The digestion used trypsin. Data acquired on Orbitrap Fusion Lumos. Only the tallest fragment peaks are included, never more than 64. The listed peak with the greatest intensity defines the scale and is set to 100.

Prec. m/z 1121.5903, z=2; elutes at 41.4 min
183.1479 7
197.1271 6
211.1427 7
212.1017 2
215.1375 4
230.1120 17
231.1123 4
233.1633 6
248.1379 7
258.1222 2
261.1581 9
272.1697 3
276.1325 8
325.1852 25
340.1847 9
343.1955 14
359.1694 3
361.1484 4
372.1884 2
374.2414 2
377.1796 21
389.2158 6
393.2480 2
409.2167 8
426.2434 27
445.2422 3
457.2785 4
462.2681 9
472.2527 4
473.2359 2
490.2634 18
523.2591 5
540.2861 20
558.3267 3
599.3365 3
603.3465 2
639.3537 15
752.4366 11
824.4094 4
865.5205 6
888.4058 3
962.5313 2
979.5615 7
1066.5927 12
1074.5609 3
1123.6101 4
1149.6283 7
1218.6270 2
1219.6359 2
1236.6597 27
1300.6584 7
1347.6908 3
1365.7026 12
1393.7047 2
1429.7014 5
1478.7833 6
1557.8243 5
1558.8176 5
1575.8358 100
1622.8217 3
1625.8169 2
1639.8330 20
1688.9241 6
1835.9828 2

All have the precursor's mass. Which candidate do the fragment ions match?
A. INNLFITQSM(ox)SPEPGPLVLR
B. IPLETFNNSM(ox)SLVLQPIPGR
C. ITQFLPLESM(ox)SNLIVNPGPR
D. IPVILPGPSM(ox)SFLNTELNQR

Option C: ITQFLPLESM(ox)SNLIVNPGPR. Ion matches (b and y): 0 for A, 2 for B, 15 for C and 1 for D.

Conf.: 0.99
Peak assignments: b2-H2O+ 197.13; b2+ 215.14; y2+ 272.17; b3-H2O+ 325.19; int PLE 340.18; b3+ 343.20; int TQF-H2O 359.17; int TQF 377.18; int QFL 389.22; y4-NH3+ 409.22; y4+ 426.24; a4+ 462.27; b4-H2O+ 472.25; b4-NH3+ 473.24; b4+ 490.26; y5-NH3+ 523.26; y5+ 540.29; b5+ 603.35; y6+ 639.35; y7+ 752.44; y8+ 865.52; y9-NH3+ 962.53; y9+ 979.56; y10+ 1066.59; y11-CH4SO+ 1149.63; y12-CH4SO+ 1236.66; y12+ 1300.66; y13-CH4SO+ 1365.70; y13+ 1429.70; y14-CH4SO+ 1478.78; y15-CH4SO+ 1575.84; y15-NH3+ 1622.82; y15+ 1639.83; y16-CH4SO+ 1688.92; y17-CH4SO+ 1835.98